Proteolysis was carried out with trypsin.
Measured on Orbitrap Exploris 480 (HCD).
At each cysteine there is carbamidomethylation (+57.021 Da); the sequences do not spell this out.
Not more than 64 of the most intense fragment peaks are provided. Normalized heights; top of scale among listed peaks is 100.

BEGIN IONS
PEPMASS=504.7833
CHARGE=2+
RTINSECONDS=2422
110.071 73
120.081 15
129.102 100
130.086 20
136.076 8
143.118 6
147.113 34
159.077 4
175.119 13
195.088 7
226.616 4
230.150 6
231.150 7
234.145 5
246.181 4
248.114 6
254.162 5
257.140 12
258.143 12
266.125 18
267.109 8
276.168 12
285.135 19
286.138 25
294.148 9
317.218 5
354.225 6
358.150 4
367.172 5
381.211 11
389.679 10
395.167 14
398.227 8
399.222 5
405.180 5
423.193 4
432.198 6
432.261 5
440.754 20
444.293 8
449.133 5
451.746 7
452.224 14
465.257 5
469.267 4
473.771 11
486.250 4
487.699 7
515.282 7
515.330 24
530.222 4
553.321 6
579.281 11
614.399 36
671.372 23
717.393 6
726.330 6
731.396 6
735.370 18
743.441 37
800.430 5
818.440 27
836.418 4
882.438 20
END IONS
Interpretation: AGHEVALVGR
How sure: confident, 99%
Molecular formula: C43H73N15O13
Explained intensity: 30%
Cleavages seen: 7 of 9
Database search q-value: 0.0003
Measured neutral mass: 1007.552 Da
Identified fragments:
- immonium H, 110.071
- y1, 175.119
- b3-H2O, 248.114
- b3, 266.125
- a4, 367.172
- b4, 395.167
- y8++, 440.754
- y4, 444.293
- y9++, 469.267
- y5, 515.330
- y6, 614.399
- y7, 743.441
Likely also present: KFGVGVEM[Oxidation]K (2+, m/z 505.77): y1 147.113, y2 294.148, y3 423.193, b4 432.261, y5 579.281, b7 717.393, y7 735.370, y8 882.438